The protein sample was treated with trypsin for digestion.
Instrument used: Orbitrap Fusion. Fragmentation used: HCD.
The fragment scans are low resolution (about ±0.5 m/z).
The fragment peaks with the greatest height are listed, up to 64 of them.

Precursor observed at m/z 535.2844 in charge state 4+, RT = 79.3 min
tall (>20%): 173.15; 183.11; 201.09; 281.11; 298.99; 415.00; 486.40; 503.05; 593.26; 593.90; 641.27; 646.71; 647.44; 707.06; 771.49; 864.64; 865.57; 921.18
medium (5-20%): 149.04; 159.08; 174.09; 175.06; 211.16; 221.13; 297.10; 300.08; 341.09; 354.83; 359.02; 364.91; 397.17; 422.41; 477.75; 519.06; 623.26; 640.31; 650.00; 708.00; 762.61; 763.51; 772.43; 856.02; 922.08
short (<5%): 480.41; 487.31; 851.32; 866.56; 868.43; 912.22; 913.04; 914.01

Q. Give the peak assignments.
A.
364.91  y5^2+
422.41  y6^2+ +D
486.40  y7^2+ +Q
593.26  y9^2+ +DV
650.00  y10^2+ +I
707.06  y11^2+ +N
771.49  y12^2+ +E
864.64  y13^2+ +W
921.18  y14^2+ +L
646.71  y15^3+ +P
201.09  b2 +TV
762.61  y12-18^2+
183.11  b2-18
173.15  a2
159.08  Imm-W

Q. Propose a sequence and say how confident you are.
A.
1. TVPLWENIDVQDFIHRR, probability 99%

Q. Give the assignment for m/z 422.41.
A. The peak at m/z 422.41 is assigned to y6^2+, which represents the last 6 residues (DFIHRR), charge 2+.

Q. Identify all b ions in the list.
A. b2.